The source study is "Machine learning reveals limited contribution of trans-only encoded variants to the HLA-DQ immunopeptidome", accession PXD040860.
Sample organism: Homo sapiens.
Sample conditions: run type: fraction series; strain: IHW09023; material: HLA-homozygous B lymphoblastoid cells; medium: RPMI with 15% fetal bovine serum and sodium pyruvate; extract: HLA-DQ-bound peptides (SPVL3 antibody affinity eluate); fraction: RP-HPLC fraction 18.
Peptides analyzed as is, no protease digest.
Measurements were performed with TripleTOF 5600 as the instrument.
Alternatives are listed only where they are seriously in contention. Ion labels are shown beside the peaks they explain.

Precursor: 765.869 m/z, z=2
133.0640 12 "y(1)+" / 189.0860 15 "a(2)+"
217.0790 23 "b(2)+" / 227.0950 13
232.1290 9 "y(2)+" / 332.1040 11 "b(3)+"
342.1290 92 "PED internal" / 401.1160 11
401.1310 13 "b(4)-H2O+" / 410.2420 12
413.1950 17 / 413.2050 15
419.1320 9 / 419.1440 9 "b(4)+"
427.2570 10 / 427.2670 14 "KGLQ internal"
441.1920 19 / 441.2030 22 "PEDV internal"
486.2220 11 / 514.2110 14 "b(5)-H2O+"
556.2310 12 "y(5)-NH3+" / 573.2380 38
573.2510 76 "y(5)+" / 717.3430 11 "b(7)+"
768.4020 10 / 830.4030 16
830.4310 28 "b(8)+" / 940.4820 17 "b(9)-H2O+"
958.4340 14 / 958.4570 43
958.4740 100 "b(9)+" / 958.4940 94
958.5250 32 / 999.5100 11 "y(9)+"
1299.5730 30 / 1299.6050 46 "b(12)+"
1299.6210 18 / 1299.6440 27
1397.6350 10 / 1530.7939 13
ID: SEDSIKGLQPEDVN (confidence 0.99)
PTMs: none
Calculated monoisotopic mass: 1529.7209 Da
Share of listed intensity explained: 54%
Bond coverage: 9 of 13
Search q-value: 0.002
Taxon: Homo sapiens
Precursor neutral mass: 1529.723 Da
Residues the ladder does not order: S1-E2, K6-G7, P10-D12